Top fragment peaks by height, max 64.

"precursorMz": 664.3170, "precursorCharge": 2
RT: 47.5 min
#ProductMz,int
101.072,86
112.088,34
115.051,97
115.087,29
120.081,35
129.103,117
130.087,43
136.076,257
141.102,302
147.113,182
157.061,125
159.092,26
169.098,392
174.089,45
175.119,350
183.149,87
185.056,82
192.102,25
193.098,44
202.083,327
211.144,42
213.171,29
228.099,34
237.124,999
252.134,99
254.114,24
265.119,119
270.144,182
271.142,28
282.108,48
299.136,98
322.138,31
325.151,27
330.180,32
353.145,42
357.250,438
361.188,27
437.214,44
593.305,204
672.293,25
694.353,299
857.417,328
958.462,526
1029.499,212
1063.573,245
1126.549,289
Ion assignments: 112.088 immonium R-NH3, 120.081 immonium F, 136.076 immonium Y, 141.102 internal PA-CO, 169.098 internal PA, 174.089 a2, 175.119 y1, 185.056 b2-NH3, 202.083 b2, 237.124 internal TY-CO, 252.134 internal PAT-H2O, 265.119 internal TY, 270.144 internal PAT, 271.142 a3, 282.108 b3-NH3, 299.136 b3, 322.138 internal YTG, 353.145 b4-NH3, 437.214 y3, 593.305 y5, 694.353 y6, 857.417 y7, 958.462 y8, 1029.499 y9, 1126.549 y10
Assignment: SNPATYTGVFDR, 0.99
Modified residues: none
Precursor mass error: -0.7 ppm
Intensity explained: 75%
Residues whose order the peaks leave open: S1-N2, G8-V9, F10-D11

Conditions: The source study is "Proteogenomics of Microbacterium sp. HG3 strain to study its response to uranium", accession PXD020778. The sample was sourced from Microbacterium sp. Conditions of this sample: strain: HG3. The peptides come from proteins digested with trypsin. Spectra from Q Exactive HF.